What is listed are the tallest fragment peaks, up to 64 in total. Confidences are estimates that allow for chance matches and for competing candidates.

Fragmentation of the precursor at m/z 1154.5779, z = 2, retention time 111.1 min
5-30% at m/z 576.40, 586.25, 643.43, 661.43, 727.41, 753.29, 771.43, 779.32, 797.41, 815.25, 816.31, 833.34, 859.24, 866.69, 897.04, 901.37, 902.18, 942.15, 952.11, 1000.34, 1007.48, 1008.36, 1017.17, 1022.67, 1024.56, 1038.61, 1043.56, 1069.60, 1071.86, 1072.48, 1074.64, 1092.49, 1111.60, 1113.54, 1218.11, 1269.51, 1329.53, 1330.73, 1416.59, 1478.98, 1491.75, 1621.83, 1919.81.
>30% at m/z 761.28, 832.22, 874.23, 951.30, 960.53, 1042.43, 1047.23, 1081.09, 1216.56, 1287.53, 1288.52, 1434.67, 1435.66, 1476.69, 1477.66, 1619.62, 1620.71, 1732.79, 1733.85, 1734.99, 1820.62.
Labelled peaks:
576.40: y5
815.25: b9-NH3
816.31: b9-NH3 13C
832.22: b9
833.34: b9 13C
874.23: y8
901.37: a10
1042.43: b11
1043.56: b11 13C
1081.09: b22++
1092.49: y10
1216.56: b13
1269.51: b14-H2O
1287.53: b14
1288.52: b14 13C
1416.59: b15-H2O
1434.67: b15
1435.66: b15 13C
1476.69: y14
1477.66: y14 13C
1491.75: b16
1619.62: b17
1732.79: b18
1733.85: b18 13C
Possible identities:
  ATTKMGAGNPLSSAFGQISVLEE (90%)
Modifications: none | Cleavages seen: 9 of 22 | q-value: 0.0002 | Observed mass: 2307.141 Da | Stretches of unproven order: A1-N9, P10-L11, S19-E22

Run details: The sample was taken from Schizosaccharomyces pombe OY26. Sample conditions: strain: oy26; material: whole cell lysate; extract: in-gel digest with GluC. Digest: Glu-C. For these measurements the instrument was LTQ Orbitrap Elite and fragmentation was done by CID. Fragment masses are of low resolution, good to about 0.5 m/z.